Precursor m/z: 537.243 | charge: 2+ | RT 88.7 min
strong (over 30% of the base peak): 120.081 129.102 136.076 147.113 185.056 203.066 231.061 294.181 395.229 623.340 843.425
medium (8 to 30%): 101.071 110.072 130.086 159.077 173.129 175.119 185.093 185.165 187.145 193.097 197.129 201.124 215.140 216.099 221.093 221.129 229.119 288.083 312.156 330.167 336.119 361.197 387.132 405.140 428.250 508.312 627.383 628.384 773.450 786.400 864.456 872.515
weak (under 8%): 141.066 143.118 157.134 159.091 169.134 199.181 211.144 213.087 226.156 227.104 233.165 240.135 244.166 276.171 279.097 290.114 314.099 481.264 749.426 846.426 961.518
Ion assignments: y1 +K (147.113), y2 +F (294.181), y3 +T (395.229), y4 +L (508.312), y5 +D (623.340), y6 +Y (786.400), y7 +G (843.425), b2 +DD (231.061), b3 +G (288.083), y1-H2O (129.102), y1-NH3 (130.086), y2-H2O (276.171), a2 (203.066), internal LT-CO (187.145), internal GY-CO (193.097), internal LT-H2O (197.129), internal DL-CO (201.124), internal LT (215.140), internal GY (221.093), internal DL (229.119), internal YD (279.097), internal DLT-H2O (312.156), internal DLT (330.167), internal DGY (336.119), F immonium (120.081), Y immonium (136.076)
Possible peptides:
1. DDGYDLTFK (0.99)
Mods: none; Molecular formula: C48H68N10O18; Theoretical neutral mass: 1072.4713 Da; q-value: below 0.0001; Neutral mass: 1072.471 Da; Order not shown by the fragments: none

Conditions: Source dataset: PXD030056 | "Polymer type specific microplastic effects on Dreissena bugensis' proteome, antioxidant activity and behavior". The sample material stems from Dreissena rostriformis bugensis. The proteins underwent trypsin digestion. Data were collected on Q Exactive HF-X.